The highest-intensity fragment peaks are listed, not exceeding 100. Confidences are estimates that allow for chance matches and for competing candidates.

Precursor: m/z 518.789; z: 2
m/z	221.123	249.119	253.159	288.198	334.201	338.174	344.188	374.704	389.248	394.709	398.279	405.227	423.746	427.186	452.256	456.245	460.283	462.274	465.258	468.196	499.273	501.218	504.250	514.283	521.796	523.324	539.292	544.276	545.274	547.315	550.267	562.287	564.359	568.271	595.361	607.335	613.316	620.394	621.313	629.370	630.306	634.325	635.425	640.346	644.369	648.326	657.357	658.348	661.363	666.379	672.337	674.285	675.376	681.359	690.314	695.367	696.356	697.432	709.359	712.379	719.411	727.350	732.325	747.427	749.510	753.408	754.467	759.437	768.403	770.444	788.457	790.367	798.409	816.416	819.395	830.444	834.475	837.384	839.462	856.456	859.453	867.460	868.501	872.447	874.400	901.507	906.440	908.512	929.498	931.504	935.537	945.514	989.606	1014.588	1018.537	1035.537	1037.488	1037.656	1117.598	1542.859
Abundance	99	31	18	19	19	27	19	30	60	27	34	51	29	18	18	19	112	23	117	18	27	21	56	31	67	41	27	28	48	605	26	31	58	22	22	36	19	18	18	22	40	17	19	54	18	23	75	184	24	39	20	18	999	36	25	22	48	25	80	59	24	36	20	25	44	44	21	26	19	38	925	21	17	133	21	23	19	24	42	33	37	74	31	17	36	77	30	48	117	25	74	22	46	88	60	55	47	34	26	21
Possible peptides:
* TFLQSATRL (high, 99%)
Modified residues: none; Formula: C46H77N13O14; Calculated monoisotopic mass: 1035.5713 Da; Explained intensity: 52%; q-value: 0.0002; Protein: Replication factor C subunit 4 (RFC4, P35249); Location: 243-251; Taxon: Homo sapiens
Peak annotations: y6+ 675.376, y7+ 788.457, y5+ 547.315, y6-NH3+ 658.348, y4+ 460.283, a2+ 221.123, y6-H2O+ 657.357, y8+ 935.537, y3+ 389.248, b6-H2O+ 630.306, y7-H2O+ 770.444, b2+ 249.119, b6+ 648.326, b3-H2O+ 344.188, y2+ 288.198, a3+ 334.201

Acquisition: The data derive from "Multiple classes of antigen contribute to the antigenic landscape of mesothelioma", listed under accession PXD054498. Sample species: Homo sapiens. Sample details: material: pleural effusion cells; clinical group: epithelioid malignant pleural mesothelioma; extract: HLA class I peptides (W6/32 immunoprecipitation). Digestion enzyme: none used. The instrument in this experiment was Bruker Daltonics timsTOF series.